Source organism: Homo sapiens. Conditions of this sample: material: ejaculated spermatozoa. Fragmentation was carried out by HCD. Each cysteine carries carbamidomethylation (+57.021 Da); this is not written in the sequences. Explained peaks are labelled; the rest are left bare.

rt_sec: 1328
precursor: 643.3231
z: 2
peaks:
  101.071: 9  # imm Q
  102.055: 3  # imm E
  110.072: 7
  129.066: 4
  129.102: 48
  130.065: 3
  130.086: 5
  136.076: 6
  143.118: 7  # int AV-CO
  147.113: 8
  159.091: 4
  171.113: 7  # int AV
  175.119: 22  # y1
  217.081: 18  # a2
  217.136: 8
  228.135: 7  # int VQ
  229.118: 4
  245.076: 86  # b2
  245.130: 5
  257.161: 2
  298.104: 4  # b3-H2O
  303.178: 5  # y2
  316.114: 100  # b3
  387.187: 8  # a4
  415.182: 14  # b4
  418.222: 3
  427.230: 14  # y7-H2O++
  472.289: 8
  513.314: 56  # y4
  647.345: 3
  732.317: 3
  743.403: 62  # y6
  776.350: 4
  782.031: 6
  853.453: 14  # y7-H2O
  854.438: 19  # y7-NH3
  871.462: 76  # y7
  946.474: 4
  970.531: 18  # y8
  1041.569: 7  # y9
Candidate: DEAVQTEPIQR
Confidence: confident
PTMs: none
Chemical formula: C53H88N16O21
Calculated mass: 1284.6310 Da
Error: +0.5 ppm